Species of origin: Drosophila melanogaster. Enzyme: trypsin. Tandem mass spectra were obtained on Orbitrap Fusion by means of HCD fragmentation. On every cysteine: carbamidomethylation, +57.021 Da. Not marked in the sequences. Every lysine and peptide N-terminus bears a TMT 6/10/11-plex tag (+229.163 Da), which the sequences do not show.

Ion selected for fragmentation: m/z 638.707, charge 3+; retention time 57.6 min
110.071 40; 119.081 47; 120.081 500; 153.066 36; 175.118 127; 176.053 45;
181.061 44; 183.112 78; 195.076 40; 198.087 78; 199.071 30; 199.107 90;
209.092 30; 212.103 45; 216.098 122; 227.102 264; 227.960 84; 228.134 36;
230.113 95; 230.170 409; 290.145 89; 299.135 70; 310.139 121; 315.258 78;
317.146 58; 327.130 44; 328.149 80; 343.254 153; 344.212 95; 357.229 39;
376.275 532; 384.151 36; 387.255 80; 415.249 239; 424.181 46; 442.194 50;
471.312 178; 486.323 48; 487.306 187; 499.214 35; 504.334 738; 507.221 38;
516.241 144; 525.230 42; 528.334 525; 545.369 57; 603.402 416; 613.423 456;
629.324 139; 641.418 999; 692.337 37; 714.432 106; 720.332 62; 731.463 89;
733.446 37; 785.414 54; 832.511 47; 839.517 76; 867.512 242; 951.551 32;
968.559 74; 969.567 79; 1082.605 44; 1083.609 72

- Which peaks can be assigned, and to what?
  int(TN-H2O) 198.087 | int(PE-CO) 199.107 | int(PE-H2O) 209.092 | int(TQ-H2O) 212.103 | int(TN) 216.098 | int(PE) 227.102 | int(QV) 228.134 | int(TQ) 230.113 | tag ion 230.170 | int(TNT-H2O) 299.135 | int(PET-H2O) 310.139 | a1 315.258 | int(TNT) 317.146 | int(PET) 328.149 | b1 343.254 | y1 376.275 | int(PETN) 442.194 | b2 471.312 | y2-H2O 486.323 | y2-NH3 487.306 | y2 504.334 | b3 528.334 | y3 603.402 | a4 613.423 | b4 641.418 | y4-NH3 714.432 | y4 731.463 | y5 832.511 | a6 839.517 | b6 867.512 | b7 968.559 | b7 M+1 969.567 | b8 1082.605

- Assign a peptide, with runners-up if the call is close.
  - IQGLPETNTQVQK 99%

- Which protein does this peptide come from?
  Vitellogenin-2 (Yp2, P02844), residues 137 to 149; number of other genes with the same peptide: 1.

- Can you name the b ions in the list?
  b1, b2, b3, b4, b6, b7 and b8.